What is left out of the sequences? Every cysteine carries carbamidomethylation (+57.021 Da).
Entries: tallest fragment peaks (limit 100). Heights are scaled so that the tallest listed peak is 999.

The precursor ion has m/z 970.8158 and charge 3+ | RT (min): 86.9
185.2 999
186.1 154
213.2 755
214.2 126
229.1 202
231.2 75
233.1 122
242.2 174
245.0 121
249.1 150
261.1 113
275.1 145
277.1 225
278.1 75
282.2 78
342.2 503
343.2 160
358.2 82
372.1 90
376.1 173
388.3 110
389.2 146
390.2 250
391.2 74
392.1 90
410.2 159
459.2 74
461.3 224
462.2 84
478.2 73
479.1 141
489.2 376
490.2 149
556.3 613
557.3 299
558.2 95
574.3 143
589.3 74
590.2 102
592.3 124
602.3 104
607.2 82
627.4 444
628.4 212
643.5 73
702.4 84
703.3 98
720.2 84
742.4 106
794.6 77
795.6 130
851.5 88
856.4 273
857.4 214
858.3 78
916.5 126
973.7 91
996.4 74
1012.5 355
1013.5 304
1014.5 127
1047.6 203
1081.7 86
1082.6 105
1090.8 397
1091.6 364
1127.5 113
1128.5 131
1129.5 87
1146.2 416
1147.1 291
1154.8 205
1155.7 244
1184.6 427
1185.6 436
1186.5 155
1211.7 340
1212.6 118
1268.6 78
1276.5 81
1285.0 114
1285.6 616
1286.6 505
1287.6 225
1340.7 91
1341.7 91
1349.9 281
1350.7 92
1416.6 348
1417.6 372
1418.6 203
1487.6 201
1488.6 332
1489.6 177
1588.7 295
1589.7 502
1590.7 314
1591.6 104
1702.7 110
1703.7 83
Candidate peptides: {"IVEFLQSFDEITAMTGDGVN[+0.9840]DAPALKK": "more likely than not"}
Neutral mass: 2909.426 Da
Interpreted peaks: 185.2 a2; 213.2 b2; 275.1 y2; 342.2 b3; 388.3 y3; 459.2 y4; 461.3 a4; 489.2 b4; 490.2 b4 13C; 556.3 y5; 557.3 y5 13C; 574.3 a5; 602.3 b5; 627.4 y6; 628.4 y6 13C; 702.4 a6; 742.4 y7; 795.6 y16++; 916.5 y18++; 996.4 y10-NH3; 1013.5 y10; 1014.5 y10 13C; 1047.6 y20++; 1090.8 y21++; 1128.5 y11; 1129.5 y11 13C; 1146.2 y22-H2O++; 1185.6 y12; 1186.5 y12 13C; 1211.7 y23++; 1268.6 y13-H2O; 1285.0 y24++; 1340.7 y25-H2O++; 1349.9 y25++; 1417.6 y14; 1418.6 y14 13C; 1488.6 y15; 1489.6 y15 13C; 1589.7 y16; 1590.7 y16 13C; 1702.7 y17; 1703.7 y17 13C

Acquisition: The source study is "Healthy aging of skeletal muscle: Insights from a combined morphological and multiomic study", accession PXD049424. Source species: Homo sapiens. Protease for the digest: trypsin. MS/MS on Orbitrap Fusion Lumos, fragmentation by HCD. Fragment masses are of low resolution, good to about 0.5 m/z.